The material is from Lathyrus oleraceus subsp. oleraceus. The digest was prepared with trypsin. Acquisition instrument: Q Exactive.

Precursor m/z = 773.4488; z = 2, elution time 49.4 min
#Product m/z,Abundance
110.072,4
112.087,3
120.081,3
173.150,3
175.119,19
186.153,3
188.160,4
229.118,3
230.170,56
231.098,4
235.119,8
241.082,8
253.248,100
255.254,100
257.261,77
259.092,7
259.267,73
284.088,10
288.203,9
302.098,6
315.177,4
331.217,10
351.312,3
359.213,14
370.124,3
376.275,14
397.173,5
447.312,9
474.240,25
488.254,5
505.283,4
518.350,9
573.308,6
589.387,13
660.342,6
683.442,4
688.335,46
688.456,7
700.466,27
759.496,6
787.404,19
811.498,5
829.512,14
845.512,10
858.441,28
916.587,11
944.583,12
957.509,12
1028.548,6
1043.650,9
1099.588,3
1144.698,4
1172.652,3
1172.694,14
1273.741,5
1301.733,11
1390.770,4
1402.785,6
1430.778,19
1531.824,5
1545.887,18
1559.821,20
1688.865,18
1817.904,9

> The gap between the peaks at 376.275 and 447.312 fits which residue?
Between the peaks lies a gap of 71.037, matching alanine (A), for which the residue mass is 71.037.

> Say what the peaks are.
376.275 (y1+) | 447.312 (y2+) | 518.350 (y3+) | 589.387 (y4+) | 688.456 (y5+) | 759.496 (y6+) | 359.213 (b1+) | 474.240 (b2+) | 573.308 (b3+) | 688.335 (b4+) | 787.404 (b5+) | 858.441 (b6+) | 957.509 (b7+) | 1028.548 (b8+) | 1099.588 (b9+) | 331.217 (a1+) | 660.342 (a4+) | 1545.887 (precursor+) | 230.170 (whole tag)

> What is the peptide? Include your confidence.
  (+229.16)-EDVDVAVAAAK(+229.16): 99%

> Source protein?
Aminoaldehyde dehydrogenase 2, peroxisomal (AMADH2, Q93YB2, Pisum sativum), residues 45 to 55.

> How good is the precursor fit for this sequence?
We calculate m/z 773.4481, so the error is +1.0 ppm.